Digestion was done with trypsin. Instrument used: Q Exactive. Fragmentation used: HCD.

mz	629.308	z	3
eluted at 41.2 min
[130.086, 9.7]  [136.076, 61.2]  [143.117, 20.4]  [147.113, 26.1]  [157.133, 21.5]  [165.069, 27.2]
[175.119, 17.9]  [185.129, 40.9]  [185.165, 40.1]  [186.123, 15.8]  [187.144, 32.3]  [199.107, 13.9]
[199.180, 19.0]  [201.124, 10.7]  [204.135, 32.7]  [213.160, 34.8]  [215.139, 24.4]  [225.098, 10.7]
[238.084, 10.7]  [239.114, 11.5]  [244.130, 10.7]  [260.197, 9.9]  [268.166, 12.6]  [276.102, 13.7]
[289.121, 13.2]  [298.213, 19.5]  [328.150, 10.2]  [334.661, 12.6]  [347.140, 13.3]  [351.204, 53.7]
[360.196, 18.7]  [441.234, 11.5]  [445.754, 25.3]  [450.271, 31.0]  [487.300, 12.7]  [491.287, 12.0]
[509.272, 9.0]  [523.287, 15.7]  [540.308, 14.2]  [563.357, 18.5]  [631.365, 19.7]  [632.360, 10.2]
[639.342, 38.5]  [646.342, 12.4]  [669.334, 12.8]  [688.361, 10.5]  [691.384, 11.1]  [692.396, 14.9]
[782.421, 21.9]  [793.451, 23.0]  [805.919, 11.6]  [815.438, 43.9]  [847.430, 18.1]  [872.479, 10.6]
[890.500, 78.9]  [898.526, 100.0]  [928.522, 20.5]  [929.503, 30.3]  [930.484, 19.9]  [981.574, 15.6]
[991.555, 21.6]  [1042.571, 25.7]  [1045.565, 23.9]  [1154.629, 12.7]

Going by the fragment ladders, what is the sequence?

The precursor m/z of 629.308 at charge 3+ translates to a neutral mass of 1884.902 Da.

y ions, from the C-terminus, starting at water plus a proton (19.018):
y1 147.113: +128.095 = K
y2 204.135: +57.022 = G
y3 351.204: +147.069 = F
y4 450.271: +99.067 = V
y5 563.357: +113.086 = L/I
y6 692.396: +129.039 = E
y7 793.451: +101.055 = T
y8 890.500: +97.049 = P
y9 991.555: +101.055 = T
y10 1154.629: +163.074 = Y
Spacing between the final y ion and MH+: 731.28 = an unassigned stretch

In the b series, reading runs from the N-terminus and begins at a proton (1.007):
b2 276.102: +275.095 = a gap that may be M(+15.99) + Q (this step gives no order)
b3 347.140: +71.038 = A

The complement of y 1154.629 lies 385.15 from b 347.140: an unassigned stretch

Together the steps give {275.095}A{385.15}YTPTELVFGK, with each open stretch written as its mass. Any L could be I.

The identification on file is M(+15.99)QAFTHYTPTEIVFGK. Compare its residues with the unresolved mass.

Gap 275.095 -> M(+15.99)Q (275.094)
Gap 385.15 -> FTH (385.175)
Calculated mass 1884.908 Da; observed 1884.902 Da.

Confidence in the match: high
Annotation: 147.113 -> y1, 204.135 -> y2, 351.204 -> y3, 450.271 -> y4, 563.357 -> y5, 692.396 -> y6, 793.451 -> y7, 890.500 -> y8, 445.754 -> y8²⁺, 991.555 -> y9, 1154.629 -> y10, 646.342 -> y11²⁺, 805.919 -> y14²⁺, 276.102 -> b2, 347.140 -> b3, 130.086 -> y1-NH3, 186.123 -> y2-H2O, 872.479 -> y8-H2O, 688.361 -> y12-NH3²⁺, 328.150 -> internal PTE, 441.234 -> internal PTEI, 540.308 -> internal PTEIV, 136.076 -> Imm-Y
Apparently also in the isolation window: VIM(+15.99)PAVLEEIK (2+), giving 213.160 -> b2, 260.197 -> y2, 360.196 -> b3, 631.365 -> y5, 898.526 -> y8, 1045.565 -> y9